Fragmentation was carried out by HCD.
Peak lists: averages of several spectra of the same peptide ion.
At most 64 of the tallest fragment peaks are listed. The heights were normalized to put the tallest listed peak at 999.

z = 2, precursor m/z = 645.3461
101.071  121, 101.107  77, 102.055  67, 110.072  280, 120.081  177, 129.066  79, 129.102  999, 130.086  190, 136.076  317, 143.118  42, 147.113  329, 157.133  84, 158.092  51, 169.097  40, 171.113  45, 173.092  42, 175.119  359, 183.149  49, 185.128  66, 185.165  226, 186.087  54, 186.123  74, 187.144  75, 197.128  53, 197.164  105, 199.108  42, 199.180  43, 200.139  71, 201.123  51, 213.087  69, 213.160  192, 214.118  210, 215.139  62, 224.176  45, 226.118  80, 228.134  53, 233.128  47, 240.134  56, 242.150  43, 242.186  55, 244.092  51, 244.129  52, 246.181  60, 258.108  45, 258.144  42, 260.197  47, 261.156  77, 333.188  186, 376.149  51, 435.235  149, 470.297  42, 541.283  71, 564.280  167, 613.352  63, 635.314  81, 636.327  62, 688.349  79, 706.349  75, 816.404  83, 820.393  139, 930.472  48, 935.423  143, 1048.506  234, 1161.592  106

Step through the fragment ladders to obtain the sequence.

Charge 2+ and m/z 645.3461 put the neutral mass of the precursor at 1288.678 Da.

y series | from C-terminus | start H2O + H+ (19.018):
y1 175.119: +156.101 = R
y3 435.235: +260.116 = a gap that could be L/I + M(+15.99), or P + Y
y4 564.280: +129.045 = E
y5 635.314: +71.034 = A
y6 706.349: +71.035 = A
y7 820.393: +114.044 = N
y8 935.423: +115.030 = D
y9 1048.506: +113.083 = L/I
y10 1161.592: +113.086 = L/I
Final y -> MH+: 128.09 = K

Here is the b series, read from the N-terminus and starting from a proton (1.007):
b2 242.186: +241.179 = a gap that could be K + L/I
b4 470.297: +228.111 = a gap that could be D + L/I, or E + V, or M + P

These singly charged ions give only part of the sequence: KLLDNAAE(260.116 Da)R. L = Leu or Ile.

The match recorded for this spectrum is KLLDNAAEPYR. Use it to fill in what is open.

260.116: PY, 260.116 by calculation
Whole peptide: calculated 1288.678 Da, measured 1288.678.

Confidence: high, 99%
What each peak is: a1 101.107 | immonium E 102.055 | immonium Y 136.076 | y1-NH3 158.092 | y1 175.119 | b2-H2O 224.176 | b2 242.186 | y3 435.235 | b4 470.297 | y4 564.280 | y5 635.314 | y5 M+1 636.327 | y6 706.349 | y7 820.393 | y8 935.423 | y9 1048.506 | y10 1161.592